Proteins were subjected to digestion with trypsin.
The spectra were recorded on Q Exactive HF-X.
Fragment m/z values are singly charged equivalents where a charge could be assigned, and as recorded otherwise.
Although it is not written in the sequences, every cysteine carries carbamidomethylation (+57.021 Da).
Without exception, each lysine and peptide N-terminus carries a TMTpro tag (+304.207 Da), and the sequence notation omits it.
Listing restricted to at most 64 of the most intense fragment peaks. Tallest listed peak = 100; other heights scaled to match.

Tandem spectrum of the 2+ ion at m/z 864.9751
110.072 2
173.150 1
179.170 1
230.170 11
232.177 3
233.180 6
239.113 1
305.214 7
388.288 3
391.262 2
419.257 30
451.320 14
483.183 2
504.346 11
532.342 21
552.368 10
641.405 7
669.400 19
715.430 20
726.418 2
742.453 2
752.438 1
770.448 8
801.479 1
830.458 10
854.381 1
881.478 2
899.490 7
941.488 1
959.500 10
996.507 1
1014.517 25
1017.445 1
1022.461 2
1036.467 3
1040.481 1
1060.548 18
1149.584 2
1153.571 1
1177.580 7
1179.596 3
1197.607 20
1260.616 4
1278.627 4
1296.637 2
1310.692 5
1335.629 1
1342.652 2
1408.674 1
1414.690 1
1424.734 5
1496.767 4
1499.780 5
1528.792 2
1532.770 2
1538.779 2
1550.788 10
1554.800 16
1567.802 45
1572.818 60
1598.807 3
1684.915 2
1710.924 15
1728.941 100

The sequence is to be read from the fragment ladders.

The neutral mass calculated from the precursor m/z 864.9751 and charge 2+ is 1727.936 Da.

y series | from C-terminus | start H2O + H+ (19.018):
y1 451.320: +432.302 = K(+304.21)
y2 552.368: +101.048 = T
y3 715.430: +163.062 = Y
y4 830.458: +115.028 = D
y5 959.500: +129.042 = E
y6 1060.548: +101.048 = T
y7 1197.607: +137.059 = H
y8 1310.692: +113.085 = L/I
Beyond the last y ion, up to the whole peptide (MH+): 418.25 = N with the terminal +304.21

b-ion series, N-terminus onward, starting at 1.007 (a proton):
b1 419.257: +418.250 = N with the terminal +304.21
b2 532.342: +113.085 = L/I
b3 669.400: +137.058 = H
b4 770.448: +101.048 = T
b5 899.490: +129.042 = E
b6 1014.517: +115.027 = D
b7 1177.580: +163.063 = Y
b8 1278.627: +101.047 = T
Going from the last b ion to the whole peptide (MH+ minus water): 432.31 = K(+304.21)

The match is the peptide NIHTEDYTK. Its calculated mass is 1727.934 Da. The mass differences alone cannot distinguish L from I.

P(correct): 99%
Peak annotations: [(110.072, "Imm-H"), (239.113, "int HT"), (305.214, "intact tag"), (391.262, "a1"), (419.257, "b1"), (451.320, "y1"), (483.183, "int HTED"), (504.346, "a2"), (532.342, "b2"), (552.368, "y2"), (641.405, "a3"), (669.400, "b3"), (715.430, "y3"), (742.453, "a4"), (752.438, "b4-H2O"), (770.448, "b4"), (830.458, "y4"), (881.478, "b5-H2O"), (899.490, "b5"), (941.488, "y5-H2O"), (959.500, "y5"), (996.507, "b6-H2O"), (1014.517, "b6"), (1060.548, "y6"), (1149.584, "a7"), (1177.580, "b7"), (1179.596, "y7-H2O"), (1197.607, "y7"), (1260.616, "b8-H2O"), (1278.627, "b8"), (1310.692, "y8"), (1728.941, "precursor")]